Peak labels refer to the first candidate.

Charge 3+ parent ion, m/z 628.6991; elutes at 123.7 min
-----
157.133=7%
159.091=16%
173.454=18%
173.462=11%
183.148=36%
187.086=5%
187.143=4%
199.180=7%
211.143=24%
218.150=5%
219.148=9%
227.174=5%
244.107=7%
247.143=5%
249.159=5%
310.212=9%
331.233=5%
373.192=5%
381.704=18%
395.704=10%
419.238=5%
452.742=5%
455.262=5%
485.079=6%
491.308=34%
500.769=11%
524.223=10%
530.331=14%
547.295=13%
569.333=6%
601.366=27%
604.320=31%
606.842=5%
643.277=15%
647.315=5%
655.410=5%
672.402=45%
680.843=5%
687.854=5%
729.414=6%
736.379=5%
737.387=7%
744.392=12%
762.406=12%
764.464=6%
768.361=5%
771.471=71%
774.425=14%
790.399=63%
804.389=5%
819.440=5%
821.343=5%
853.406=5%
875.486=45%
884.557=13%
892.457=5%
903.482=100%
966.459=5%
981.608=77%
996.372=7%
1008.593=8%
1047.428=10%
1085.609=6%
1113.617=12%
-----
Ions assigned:
159.09	imm W
183.15	internal LP-CO
211.14	internal LP
218.15	y(2)+
244.11	internal GW
310.21	internal PIV
331.23	y(3)+
395.70	b(6)++
419.24	b(3)+
491.31	y(10)++
500.77	b(8)++
530.33	y(5)+
547.30	b(4)+
601.37	y(6)+
604.32	b(5)+
606.84	b(10)++
672.40	y(7)+
762.41	a(6)+
771.47	y(8)+
790.40	b(6)+
875.49	a(7)+
884.56	y(9)+
903.48	b(7)+
981.61	y(10)+
1113.62	b(9)+
Peptide call: RYVQGWLPIVAAAQLAK (prob. 0.99)
Modifications: none
Chemical formula: C89H142N24O21
Error: -1.4 ppm
Bond coverage: 12 of 16
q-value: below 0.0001
From protein: Aminoglycoside phosphotransferase domain-containing protein (CLOSTASPAR_00705, C0CUL3)
Observed mass: 1883.075 Da

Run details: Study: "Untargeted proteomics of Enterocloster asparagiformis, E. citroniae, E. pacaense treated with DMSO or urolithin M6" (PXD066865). Conditions of this sample: material: cell lysate; treatment: vehicle (DMSO); time: 4 h. Digestion: trypsin. Acquired on Orbitrap Fusion.